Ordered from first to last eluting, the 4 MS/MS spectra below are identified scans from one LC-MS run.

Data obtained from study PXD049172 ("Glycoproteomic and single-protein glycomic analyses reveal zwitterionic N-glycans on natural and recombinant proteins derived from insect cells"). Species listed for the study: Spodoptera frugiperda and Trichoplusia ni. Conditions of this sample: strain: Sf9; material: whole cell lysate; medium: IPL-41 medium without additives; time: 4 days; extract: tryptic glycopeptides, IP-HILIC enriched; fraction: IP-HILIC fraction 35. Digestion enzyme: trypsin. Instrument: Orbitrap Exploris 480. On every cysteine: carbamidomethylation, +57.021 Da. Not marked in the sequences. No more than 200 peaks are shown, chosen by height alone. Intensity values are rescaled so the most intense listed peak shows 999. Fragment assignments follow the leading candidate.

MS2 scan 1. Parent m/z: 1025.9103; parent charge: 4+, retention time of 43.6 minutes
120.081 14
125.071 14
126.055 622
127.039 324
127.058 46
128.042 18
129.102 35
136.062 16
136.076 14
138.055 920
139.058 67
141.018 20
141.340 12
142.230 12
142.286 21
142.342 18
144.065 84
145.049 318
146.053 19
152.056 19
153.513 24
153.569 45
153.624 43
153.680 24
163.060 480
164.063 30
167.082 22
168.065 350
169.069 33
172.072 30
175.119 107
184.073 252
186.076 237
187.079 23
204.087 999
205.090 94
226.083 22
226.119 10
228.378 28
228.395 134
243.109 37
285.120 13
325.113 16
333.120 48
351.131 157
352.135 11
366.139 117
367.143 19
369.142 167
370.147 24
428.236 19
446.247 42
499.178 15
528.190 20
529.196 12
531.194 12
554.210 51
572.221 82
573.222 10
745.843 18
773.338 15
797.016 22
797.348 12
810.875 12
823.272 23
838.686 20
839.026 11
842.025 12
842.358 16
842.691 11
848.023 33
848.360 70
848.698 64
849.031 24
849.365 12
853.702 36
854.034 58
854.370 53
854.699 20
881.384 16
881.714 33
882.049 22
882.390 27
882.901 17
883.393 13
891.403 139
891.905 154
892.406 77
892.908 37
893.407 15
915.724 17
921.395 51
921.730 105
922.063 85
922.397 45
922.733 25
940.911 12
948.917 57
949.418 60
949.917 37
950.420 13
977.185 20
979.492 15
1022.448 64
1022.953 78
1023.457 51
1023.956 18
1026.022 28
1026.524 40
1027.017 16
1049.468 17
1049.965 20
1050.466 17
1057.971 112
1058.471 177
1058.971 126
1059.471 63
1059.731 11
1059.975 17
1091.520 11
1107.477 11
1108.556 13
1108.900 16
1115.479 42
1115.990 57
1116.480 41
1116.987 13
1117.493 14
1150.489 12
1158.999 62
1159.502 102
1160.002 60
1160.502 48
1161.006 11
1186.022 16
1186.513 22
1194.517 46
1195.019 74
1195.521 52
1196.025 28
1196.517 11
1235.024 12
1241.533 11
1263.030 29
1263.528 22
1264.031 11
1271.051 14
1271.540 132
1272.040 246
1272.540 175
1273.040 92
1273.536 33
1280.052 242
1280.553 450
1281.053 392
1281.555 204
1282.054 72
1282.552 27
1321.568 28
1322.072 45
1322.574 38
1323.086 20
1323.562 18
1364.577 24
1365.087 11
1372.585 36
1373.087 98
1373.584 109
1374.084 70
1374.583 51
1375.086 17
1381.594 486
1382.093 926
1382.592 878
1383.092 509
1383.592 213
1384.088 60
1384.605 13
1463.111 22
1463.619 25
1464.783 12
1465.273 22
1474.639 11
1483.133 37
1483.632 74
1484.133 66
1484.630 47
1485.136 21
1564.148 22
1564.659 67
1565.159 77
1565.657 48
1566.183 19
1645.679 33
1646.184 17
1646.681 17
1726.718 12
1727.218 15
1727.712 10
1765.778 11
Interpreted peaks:
175.119,y1 +R
446.247,y3 +RD
979.492,y8
745.843,y12^2
891.403,y14^2 +YQ
948.917,y15^2 +D
1022.448,y16^2 +F
1057.971,y17^2 +A
1115.479,y18^2 +D
1158.999,y19^2 +S
1194.517,y20^2 +A
172.072,b2 +GN
243.109,b3 +A
428.236,y3-18
1150.489,y19-17^2
226.083,b3-17
499.178,b6-17
138.055,HexNAc fragment oxonium
144.065,HexNAc fragment oxonium
168.065,HexNAc-2H2O oxonium
186.076,HexNAc-H2O oxonium
204.087,HexNAc oxonium
366.139,HexHexNAc oxonium
528.190,Hex2HexNAc oxonium
853.702,Y0^3
921.395,Y1^3
1280.052,Y0^2
1381.594,Y1^2
1483.133,Y2^2
1564.148,Y3^2
120.081,imm(F)
136.076,imm(Y)
139.058,HexNAc fragment oxonium 13C
169.069,HexNAc-2H2O oxonium 13C
187.079,HexNAc-H2O oxonium 13C
205.090,HexNAc oxonium 13C
367.143,HexHexNAc oxonium 13C
529.196,Hex2HexNAc oxonium 13C
854.034,Y0^3 13C
854.370,Y0^3 13C2
854.699,Y0^3 13C3
891.905,y14^2 13C
892.406,y14^2 13C2
892.908,y14^2 13C3
921.730,Y1^3 13C
922.063,Y1^3 13C2
922.397,Y1^3 13C3
949.418,y15^2 13C
949.917,y15^2 13C2
950.420,y15^2 13C3
1022.953,y16^2 13C
1023.457,y16^2 13C2
1023.956,y16^2 13C3
1058.471,y17^2 13C
1058.971,y17^2 13C2
1059.471,y17^2 13C3
1115.990,y18^2 13C
1159.502,y19^2 13C
1160.002,y19^2 13C2
1160.502,y19^2 13C3
1195.019,y20^2 13C
1195.521,y20^2 13C2
1196.025,y20^2 13C3
1280.553,Y0^2 13C
1281.053,Y0^2 13C2
1281.555,Y0^2 13C3
1382.093,Y1^2 13C
1382.592,Y1^2 13C2
1383.092,Y1^2 13C3
1483.632,Y2^2 13C
1484.133,Y2^2 13C2
1484.630,Y2^2 13C3
1564.659,Y3^2 13C
1565.159,Y3^2 13C2
1565.657,Y3^2 13C3
Match: GN[+1540.5285]ASDAFDYQNHMEFSAIDRDR isolated at M+1, 0.90

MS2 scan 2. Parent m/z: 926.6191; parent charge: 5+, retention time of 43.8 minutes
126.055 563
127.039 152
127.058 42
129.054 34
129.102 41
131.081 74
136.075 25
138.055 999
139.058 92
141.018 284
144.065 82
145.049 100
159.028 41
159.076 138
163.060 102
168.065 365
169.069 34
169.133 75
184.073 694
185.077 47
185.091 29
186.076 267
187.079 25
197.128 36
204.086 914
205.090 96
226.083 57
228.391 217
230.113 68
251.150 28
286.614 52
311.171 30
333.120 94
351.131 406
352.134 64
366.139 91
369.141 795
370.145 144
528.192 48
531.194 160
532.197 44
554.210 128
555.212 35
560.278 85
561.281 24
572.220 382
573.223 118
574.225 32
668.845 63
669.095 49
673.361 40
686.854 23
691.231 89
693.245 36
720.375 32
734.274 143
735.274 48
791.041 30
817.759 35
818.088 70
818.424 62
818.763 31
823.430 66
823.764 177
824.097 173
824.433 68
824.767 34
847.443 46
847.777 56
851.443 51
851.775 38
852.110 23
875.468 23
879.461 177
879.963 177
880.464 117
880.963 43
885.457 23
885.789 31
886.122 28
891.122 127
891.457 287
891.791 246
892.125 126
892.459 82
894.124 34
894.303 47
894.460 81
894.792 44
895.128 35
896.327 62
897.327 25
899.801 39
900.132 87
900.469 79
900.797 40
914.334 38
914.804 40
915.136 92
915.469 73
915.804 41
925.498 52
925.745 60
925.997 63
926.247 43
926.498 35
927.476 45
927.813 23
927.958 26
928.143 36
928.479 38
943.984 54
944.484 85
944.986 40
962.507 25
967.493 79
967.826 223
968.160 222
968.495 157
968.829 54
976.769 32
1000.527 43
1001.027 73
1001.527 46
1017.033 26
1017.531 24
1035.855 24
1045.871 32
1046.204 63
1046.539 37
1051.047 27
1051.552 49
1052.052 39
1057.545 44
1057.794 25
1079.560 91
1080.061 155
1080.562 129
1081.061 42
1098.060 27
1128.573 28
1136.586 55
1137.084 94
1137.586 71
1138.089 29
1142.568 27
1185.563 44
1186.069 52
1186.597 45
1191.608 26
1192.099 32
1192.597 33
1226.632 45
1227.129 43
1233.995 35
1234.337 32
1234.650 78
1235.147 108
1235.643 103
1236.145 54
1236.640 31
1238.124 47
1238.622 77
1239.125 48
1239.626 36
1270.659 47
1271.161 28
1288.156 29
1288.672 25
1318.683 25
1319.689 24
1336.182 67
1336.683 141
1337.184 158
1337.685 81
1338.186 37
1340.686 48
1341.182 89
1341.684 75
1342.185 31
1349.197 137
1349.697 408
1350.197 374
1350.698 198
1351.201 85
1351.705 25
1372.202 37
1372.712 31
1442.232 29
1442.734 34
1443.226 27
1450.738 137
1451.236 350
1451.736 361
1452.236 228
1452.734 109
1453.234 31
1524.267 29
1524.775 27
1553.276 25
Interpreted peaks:
560.278,y5
673.361,y6 +I
879.461,y15^2
943.984,y16^2 +E
1000.527,y17^2 +L
1051.047,y18^2 +T
1079.560,y19^2 +G
1136.586,y20^2 +N
1234.650,y22^2 +PV
823.430,y22^3
159.076,b2 +SA
230.113,b3 +A
944.484,b18^2
131.081,a2
138.055,HexNAc fragment oxonium
144.065,HexNAc fragment oxonium
168.065,HexNAc-2H2O oxonium
186.076,HexNAc-H2O oxonium
204.086,HexNAc oxonium
366.139,HexHexNAc oxonium
528.192,Hex2HexNAc oxonium
899.801,Y0^3
967.493,Y1^3
1349.197,Y0^2
1450.738,Y1^2
311.171,int(PVN)
139.058,HexNAc fragment oxonium 13C
169.069,HexNAc-2H2O oxonium 13C
187.079,HexNAc-H2O oxonium 13C
205.090,HexNAc oxonium 13C
561.281,y5 13C
823.764,y22^3 13C
824.097,y22^3 13C2
824.433,y22^3 13C3
879.963,y15^2 13C
880.464,y15^2 13C2
880.963,y15^2 13C3
900.132,Y0^3 13C
900.469,Y0^3 13C2
900.797,Y0^3 13C3
944.986,b18^2 13C
967.826,Y1^3 13C
968.160,Y1^3 13C2
968.495,Y1^3 13C3
1001.027,y17^2 13C
1001.527,y17^2 13C2
1051.552,y18^2 13C
1052.052,y18^2 13C2
1080.061,y19^2 13C
1080.562,y19^2 13C2
1081.061,y19^2 13C3
1137.084,y20^2 13C
1137.586,y20^2 13C2
1138.089,y20^2 13C3
1235.147,y22^2 13C
1235.643,y22^2 13C2
1236.145,y22^2 13C3
1349.697,Y0^2 13C
1350.197,Y0^2 13C2
1350.698,Y0^2 13C3
1451.236,Y1^2 13C
1451.736,Y1^2 13C2
1452.236,Y1^2 13C3
Match: SAAPVNGTLEPWRPISPNHISPNSR plus an N-glycan near 1931 Da; its composition is open, taking the precursor as the M+1 isotope peak, 0.90

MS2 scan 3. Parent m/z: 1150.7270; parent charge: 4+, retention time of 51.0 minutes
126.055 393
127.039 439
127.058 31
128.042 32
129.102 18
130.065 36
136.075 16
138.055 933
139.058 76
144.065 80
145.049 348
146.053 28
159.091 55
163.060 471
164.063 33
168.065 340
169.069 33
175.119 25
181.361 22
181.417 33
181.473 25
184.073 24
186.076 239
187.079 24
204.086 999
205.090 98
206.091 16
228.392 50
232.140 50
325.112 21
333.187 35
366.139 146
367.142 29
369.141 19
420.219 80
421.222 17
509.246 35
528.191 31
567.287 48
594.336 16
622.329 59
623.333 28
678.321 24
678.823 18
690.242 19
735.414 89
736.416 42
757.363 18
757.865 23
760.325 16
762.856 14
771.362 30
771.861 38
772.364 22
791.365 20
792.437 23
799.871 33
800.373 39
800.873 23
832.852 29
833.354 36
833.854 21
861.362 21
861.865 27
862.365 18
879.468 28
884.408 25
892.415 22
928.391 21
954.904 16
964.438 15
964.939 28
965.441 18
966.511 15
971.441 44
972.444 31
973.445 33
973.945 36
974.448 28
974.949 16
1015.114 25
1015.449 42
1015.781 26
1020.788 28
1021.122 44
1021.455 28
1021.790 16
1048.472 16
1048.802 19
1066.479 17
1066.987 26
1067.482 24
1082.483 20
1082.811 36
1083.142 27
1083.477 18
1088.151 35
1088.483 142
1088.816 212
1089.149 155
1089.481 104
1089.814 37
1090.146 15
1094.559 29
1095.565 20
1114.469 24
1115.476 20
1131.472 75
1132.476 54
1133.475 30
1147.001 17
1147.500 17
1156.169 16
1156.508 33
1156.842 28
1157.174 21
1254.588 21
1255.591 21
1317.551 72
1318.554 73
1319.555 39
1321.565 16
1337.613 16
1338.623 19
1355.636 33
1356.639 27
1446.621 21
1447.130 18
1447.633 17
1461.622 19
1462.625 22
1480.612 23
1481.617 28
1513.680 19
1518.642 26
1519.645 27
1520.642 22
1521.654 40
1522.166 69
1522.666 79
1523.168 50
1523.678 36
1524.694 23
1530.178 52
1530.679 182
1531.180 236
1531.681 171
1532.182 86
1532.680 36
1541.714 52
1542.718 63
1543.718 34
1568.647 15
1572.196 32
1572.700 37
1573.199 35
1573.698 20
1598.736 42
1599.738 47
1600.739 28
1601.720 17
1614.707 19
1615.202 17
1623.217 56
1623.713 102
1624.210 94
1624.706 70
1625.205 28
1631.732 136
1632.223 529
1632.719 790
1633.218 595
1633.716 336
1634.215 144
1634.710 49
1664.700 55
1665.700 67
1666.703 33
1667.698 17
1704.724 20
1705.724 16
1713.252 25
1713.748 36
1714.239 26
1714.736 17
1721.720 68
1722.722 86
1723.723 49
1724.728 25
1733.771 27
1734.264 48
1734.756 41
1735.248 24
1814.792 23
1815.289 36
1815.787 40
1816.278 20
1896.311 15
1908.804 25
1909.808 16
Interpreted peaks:
175.119,y1 +R
232.140,y2 +G
333.187,y3 +T
420.219,y4 +S
567.287,y5 +F
928.391,y8 +CSN
1114.469,y9 +W
1461.622,y12 +PSY
1518.642,y13 +G
1704.724,y14 +W
509.246,b4
622.329,b5 +L
735.414,b6 +L
792.437,b7 +G
879.468,b8 +S
1094.559,b10 +SQ
1254.588,b11 +C
1355.636,b12 +T
678.321,b12^2
1541.714,b13 +W
771.362,b13^2
1598.736,b14 +G
799.871,b14^2
973.445,b17^2 +PSY
1066.479,b18^2 +W
1337.613,b12-18
791.365,b14-17^2
964.939,b17-17^2
594.336,a5
138.055,HexNAc fragment oxonium
144.065,HexNAc fragment oxonium
168.065,HexNAc-2H2O oxonium
186.076,HexNAc-H2O oxonium
204.086,HexNAc oxonium
366.139,HexHexNAc oxonium
528.191,Hex2HexNAc oxonium
1088.151,Y1^3
1530.178,Y0^2
159.091,imm(W)
139.058,HexNAc fragment oxonium 13C
169.069,HexNAc-2H2O oxonium 13C
187.079,HexNAc-H2O oxonium 13C
205.090,HexNAc oxonium 13C
206.091,HexNAc oxonium 13C2
367.142,HexHexNAc oxonium 13C
421.222,y4 13C
623.333,b5 13C
678.823,b12^2 13C
736.416,b6 13C
771.861,b13^2 13C
772.364,b13^2 13C2
800.373,b14^2 13C
800.873,b14^2 13C2
965.441,b17-17^2 13C
973.945,b17^2 13C
974.448,b17^2 13C2
974.949,b17^2 13C3
1066.987,b18^2 13C
1067.482,b18^2 13C2
1095.565,b10 13C
1115.476,y9 13C
1255.591,b11 13C
1338.623,b12-18 13C
1356.639,b12 13C
1462.625,y12 13C
1519.645,y13 13C
1520.642,y13 13C2
1521.654,y13 13C3
1530.679,Y0^2 13C
1531.180,Y0^2 13C2
1531.681,Y0^2 13C3
1542.718,b13 13C
1543.718,b13 13C2
1599.738,b14 13C
1600.739,b14 13C2
1705.724,y14 13C
Match: NKEHLLGSSQCTWGPSYWCSNFSTGR with an N-glycan of about 1541 Da, composition not settled, 0.90

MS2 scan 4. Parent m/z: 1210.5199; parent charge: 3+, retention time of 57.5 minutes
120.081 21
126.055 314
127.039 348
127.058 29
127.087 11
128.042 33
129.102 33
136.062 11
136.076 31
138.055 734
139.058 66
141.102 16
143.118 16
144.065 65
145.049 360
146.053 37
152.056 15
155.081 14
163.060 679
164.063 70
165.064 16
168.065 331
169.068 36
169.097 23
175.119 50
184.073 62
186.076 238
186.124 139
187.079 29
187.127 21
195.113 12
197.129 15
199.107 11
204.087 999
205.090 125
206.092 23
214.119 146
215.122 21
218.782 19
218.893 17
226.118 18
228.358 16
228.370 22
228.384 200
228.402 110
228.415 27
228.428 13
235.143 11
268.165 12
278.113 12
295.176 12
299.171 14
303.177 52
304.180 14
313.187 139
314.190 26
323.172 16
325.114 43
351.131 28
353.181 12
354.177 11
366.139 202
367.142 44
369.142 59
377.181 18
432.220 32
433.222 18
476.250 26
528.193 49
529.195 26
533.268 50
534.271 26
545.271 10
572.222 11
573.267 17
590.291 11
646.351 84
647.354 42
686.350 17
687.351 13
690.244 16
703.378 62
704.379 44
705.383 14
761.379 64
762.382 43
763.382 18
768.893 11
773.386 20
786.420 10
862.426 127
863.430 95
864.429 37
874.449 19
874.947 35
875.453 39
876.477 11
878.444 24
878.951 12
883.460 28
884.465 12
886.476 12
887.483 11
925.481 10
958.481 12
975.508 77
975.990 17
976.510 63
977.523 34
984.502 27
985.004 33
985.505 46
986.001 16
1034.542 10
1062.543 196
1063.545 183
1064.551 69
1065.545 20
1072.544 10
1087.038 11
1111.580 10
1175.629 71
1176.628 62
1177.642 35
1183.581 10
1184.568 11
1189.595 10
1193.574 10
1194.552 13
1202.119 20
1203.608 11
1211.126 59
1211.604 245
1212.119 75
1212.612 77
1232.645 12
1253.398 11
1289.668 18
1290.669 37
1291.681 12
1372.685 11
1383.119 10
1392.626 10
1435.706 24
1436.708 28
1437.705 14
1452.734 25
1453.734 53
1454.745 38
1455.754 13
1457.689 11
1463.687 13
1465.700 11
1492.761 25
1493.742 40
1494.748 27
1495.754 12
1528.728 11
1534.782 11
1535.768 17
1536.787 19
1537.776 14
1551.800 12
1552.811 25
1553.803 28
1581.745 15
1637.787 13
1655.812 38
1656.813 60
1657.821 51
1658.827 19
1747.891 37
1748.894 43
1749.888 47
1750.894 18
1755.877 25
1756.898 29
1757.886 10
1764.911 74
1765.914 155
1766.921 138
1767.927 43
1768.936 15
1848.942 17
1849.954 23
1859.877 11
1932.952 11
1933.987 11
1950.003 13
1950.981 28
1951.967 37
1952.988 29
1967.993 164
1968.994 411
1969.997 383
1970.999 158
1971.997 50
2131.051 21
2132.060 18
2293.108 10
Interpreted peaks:
175.119,y1 +R
303.177,y2 +Q
432.220,y3 +E
533.268,y4 +T
646.351,y5 +L
761.379,y6 +D
862.426,y7 +T
975.508,y8 +L
1062.543,y9 +S
1175.629,y10 +L
1289.668,y11 +N
1452.734,y12 +Y
1551.800,y13 +V
214.119,b2 +NV
313.187,b3 +V
476.250,b4 +Y
703.378,b6 +NL
1435.706,y12-17
295.176,b3-18
573.267,b5-17
686.350,b6-17
773.386,b7-17
186.124,a2
138.055,HexNAc fragment oxonium
144.065,HexNAc fragment oxonium
168.065,HexNAc-2H2O oxonium
186.076,HexNAc-H2O oxonium
204.087,HexNAc oxonium
366.139,HexHexNAc oxonium
528.193,Hex2HexNAc oxonium
984.502,Y1^2
1764.911,Y0
1967.993,Y1
278.113,int(YN)
377.181,int(VYN)
136.076,imm(Y)
139.058,HexNAc fragment oxonium 13C
169.068,HexNAc-2H2O oxonium 13C
187.079,HexNAc-H2O oxonium 13C
187.127,a2 13C
205.090,HexNAc oxonium 13C
206.092,HexNAc oxonium 13C2
215.122,b2 13C
304.180,y2 13C
314.190,b3 13C
367.142,HexHexNAc oxonium 13C
433.222,y3 13C
529.195,Hex2HexNAc oxonium 13C
534.271,y4 13C
647.354,y5 13C
687.351,b6-17 13C
704.379,b6 13C
705.383,b6 13C2
762.382,y6 13C
763.382,y6 13C2
863.430,y7 13C
864.429,y7 13C2
976.510,y8 13C
985.004,Y1^2 13C
985.505,Y1^2 13C2
986.001,Y1^2 13C3
1063.545,y9 13C
1064.551,y9 13C2
1065.545,y9 13C3
1176.628,y10 13C
1436.708,y12-17 13C
1437.705,y12-17 13C2
1765.914,Y0 13C
1766.921,Y0 13C2
1767.927,Y0 13C3
Match: NVVYN[+1864.6342]LSLTDLTEQR, 0.90